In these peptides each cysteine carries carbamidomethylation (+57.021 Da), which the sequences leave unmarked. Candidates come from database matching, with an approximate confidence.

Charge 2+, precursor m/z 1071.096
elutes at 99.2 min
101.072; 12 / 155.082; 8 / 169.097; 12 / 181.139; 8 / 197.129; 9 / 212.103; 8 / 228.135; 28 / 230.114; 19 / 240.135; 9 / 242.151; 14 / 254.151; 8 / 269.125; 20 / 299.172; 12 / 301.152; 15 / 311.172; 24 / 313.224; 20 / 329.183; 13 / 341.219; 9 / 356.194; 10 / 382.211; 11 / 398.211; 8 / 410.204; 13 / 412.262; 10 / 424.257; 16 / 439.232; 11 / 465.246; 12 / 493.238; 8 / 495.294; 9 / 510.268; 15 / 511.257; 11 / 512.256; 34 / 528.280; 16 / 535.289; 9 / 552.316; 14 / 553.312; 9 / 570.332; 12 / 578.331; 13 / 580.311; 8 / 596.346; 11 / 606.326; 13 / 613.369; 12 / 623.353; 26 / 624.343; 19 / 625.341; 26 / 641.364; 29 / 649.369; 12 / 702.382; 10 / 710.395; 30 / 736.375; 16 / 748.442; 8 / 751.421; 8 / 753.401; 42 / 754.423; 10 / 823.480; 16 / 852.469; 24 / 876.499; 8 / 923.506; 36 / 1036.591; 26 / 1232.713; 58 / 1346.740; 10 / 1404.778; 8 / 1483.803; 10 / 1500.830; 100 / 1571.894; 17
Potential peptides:
* LGGLTQAPGNPVLAVQINQDK[+8.0142]: 0.99
Modified residues: a heavy SILAC label on K21 | Elemental formula: C87[13C]6H157N25[15N]2O30 | Explained intensity: 71% | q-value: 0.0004 | Precursor neutral mass: 2140.177 Da
Fragment matches: 1500.830 (y14+); 1232.713 (y11+); 753.401 (y6+); 923.506 (y8+); 512.256 (y4+); 641.364 (b7+); 228.135 (b3+); 623.353 (b7-H2O+); 1036.591 (y9+); 625.341 (y5+); 311.172 (int NPV); 852.469 (y7+); 269.125 (int PGN); 313.224 (a4+); 230.114 (int TQ); 624.343 (b7-NH3+); 736.375 (y6-NH3+); 424.257 (b5-H2O+); 301.152 (int TQA); 552.316 (b6-H2O+); 242.151 (int QI); 578.331 (int PGNPVL); 329.183 (int GGLT); 299.172 (int AVQ); 613.369 (a7+); 465.246 (int PGNPV); 169.097 (int AP); 570.332 (b6+); 101.072 (imm. Q); 356.194 (int QIN); 1483.803 (y14-NH3+); 197.129 (int PV); 341.219 (b4+); 155.082 (int PG); 212.103 (int NP); 398.211 (y3+)

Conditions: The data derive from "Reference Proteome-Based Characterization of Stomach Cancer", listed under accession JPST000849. The sample under study is from Homo sapiens. Experimental condition: strain: SNU-5; material: cells; health: stomach cancer; fraction: fraction 7. Proteins were proteolysed with trypsin. Instrument and fragmentation method: Q Exactive, HCD.